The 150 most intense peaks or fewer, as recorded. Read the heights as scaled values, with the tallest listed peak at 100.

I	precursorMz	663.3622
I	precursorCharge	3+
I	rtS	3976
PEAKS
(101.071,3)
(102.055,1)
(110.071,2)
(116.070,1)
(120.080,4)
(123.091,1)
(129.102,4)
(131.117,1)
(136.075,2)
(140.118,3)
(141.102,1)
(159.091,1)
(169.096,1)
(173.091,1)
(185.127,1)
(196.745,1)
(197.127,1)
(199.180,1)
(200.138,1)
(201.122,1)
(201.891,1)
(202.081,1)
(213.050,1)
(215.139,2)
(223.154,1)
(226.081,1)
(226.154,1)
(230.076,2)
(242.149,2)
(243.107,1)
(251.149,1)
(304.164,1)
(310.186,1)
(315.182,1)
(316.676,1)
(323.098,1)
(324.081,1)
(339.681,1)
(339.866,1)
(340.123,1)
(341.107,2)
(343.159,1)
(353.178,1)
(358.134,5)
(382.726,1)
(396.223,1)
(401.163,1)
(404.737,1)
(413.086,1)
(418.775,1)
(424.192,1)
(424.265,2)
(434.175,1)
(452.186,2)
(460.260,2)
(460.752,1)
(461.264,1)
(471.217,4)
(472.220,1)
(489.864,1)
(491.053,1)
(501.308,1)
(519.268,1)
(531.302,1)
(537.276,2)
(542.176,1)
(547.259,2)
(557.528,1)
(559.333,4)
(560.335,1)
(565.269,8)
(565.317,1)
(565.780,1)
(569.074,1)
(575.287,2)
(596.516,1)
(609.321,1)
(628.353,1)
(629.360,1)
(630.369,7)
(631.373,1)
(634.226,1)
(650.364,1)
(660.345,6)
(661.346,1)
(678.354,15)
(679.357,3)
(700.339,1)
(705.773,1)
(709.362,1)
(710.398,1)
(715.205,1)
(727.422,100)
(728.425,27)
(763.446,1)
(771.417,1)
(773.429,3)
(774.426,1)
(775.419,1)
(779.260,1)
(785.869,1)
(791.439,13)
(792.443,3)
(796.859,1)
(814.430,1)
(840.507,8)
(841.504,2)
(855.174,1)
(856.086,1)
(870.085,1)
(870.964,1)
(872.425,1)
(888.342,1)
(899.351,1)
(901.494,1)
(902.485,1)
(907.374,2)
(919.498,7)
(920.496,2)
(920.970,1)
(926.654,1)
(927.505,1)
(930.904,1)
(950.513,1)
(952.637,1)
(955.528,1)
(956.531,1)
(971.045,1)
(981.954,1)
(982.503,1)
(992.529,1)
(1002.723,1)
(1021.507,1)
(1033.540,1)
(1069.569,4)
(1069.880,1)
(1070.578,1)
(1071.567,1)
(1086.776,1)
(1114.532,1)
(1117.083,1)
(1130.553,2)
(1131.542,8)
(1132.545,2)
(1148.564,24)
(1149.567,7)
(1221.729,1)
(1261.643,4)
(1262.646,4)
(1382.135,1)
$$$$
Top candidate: EANHLLLQNDLPAVRWV
Confidence in the match: very high, 99%
Modifications: none
Calculated mass: 1987.0639 Da
Mass error: +0.4 ppm
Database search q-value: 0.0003
Stretches of unproven order: E1-H4, W16-V17
Explained peaks: imm Q = 101.071, a1 = 102.055, imm H = 110.071, int. PA-CO = 141.102, imm W = 159.091, int. PA = 169.096, a2 = 173.091, int. ND-CO = 202.081, int. HL-CO = 223.154, int. ND = 230.076, int. LQ = 242.149, int. QN = 243.107, int. HL = 251.149, y2 = 304.164, b6++ = 339.681, int. NDL = 343.159, int. QND = 358.134, b7++ = 396.223, a4 = 424.192, int. PAVR = 424.265, b4-H2O = 434.175, b4 = 452.186, y3 = 460.260, y3 M+1 = 461.264, int. LQND = 471.217, int. LQND M+1 = 472.220, a5 = 537.276, b5-H2O = 547.259, y4 = 559.333, y4 M+1 = 560.335, b5 = 565.269, b10-H2O++ = 565.780, y5 = 630.369, y5 M+1 = 631.373, b6-H2O = 660.345, b6-H2O M+1 = 661.346, b6 = 678.354, b6 M+1 = 679.357, y6-NH3 = 710.398, y6 = 727.422, y6 M+1 = 728.425, a7 = 763.446, b7-H2O = 773.429, b7-H2O M+1 = 774.426, b7 = 791.439, b7 M+1 = 792.443, y7 = 840.507, y7 M+1 = 841.504, b8-H2O = 901.494, b8 = 919.498, b8 M+1 = 920.496, y8 = 955.528, y8 M+1 = 956.531, b9 = 1033.540, y9 = 1069.569, y9 M+1 = 1070.578, b10-H2O = 1130.553, b10-NH3 = 1131.542, b10-NH3 M+1 = 1132.545, b10 = 1148.564, b10 M+1 = 1149.567, b11 = 1261.643, b11 M+1 = 1262.646

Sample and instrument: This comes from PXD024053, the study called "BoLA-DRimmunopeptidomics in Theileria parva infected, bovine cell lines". Sampled organism(s): Bos taurus. Keep in mind that nobody digested this sample with a protease before measuring it.